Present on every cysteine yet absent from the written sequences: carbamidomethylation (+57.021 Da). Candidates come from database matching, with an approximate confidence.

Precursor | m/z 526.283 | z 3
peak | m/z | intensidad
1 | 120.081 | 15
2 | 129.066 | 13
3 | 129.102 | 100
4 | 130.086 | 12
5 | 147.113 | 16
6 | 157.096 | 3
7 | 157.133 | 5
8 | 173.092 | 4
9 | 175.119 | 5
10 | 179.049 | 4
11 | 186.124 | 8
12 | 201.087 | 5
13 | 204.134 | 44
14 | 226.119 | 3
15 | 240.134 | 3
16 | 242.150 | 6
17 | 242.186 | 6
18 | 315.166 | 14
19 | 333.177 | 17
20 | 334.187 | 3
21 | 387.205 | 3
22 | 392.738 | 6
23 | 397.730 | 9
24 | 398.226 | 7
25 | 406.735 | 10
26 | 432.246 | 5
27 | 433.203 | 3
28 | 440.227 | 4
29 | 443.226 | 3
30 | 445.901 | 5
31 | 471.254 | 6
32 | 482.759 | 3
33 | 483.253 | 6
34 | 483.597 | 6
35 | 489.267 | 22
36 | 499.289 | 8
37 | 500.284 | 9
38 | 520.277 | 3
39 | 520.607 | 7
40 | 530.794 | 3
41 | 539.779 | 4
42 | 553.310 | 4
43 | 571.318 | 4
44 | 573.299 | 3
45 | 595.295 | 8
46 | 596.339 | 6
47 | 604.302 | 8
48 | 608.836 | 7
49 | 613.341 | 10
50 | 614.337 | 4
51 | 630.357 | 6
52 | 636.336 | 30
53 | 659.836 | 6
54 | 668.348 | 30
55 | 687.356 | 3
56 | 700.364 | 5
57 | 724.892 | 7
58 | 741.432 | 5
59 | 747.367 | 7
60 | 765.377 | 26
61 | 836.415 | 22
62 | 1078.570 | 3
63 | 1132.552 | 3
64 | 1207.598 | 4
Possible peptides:
* GAIKENKAEFGVEGK [99%]
Modified residues: none; Elemental formula: C69H113N19O23; Theoretical neutral mass: 1575.8257 Da; Matched intensity: 84%; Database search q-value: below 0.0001; Protein match: Vitellogenin domain-containing protein (pum2, A0A8C4GTF6); Protein positions: 1615-1629; Protein's organism: Dicentrarchus labrax; Observed mass: 1575.827 Da; Order taken from the database: G1-A2
Annotation:
120.081 → immonium F
129.066 → b2
129.102 → y1-H2O
130.086 → y1-NH3
147.113 → y1
157.096 → internal GV
173.092 → internal AE-CO
186.124 → y2-H2O
201.087 → internal AE
204.134 → y2
242.150 → b3
242.186 → internal IK
315.166 → y3-H2O
333.177 → y3
397.730 → b8-H2O^2
398.226 → b8-NH3^2
406.735 → b8^2
432.246 → y4
443.226 → internal ENKA
445.901 → y12^3
471.254 → b9^2
482.759 → y9^2
483.597 → y13^3
489.267 → y5
499.289 → b5
500.284 → internal KENK
520.277 → parent-H2O^3
520.607 → parent-NH3^3
539.779 → y10^2
573.299 → b11^2
595.295 → y11-H2O^2
604.302 → y11^2
636.336 → y6
659.836 → y12-NH3^2
668.348 → y12^2
687.356 → b13^2
724.892 → y13^2
741.432 → b7
747.367 → y7-H2O
765.377 → y7
836.415 → y8
1207.598 → y11

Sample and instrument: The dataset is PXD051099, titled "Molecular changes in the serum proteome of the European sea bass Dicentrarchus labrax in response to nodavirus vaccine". The origin of the sample is Dicentrarchus labrax. Recorded for this sample: material: blood serum. Digestion of the proteins employed trypsin. MS/MS acquired on Orbitrap Exploris 480.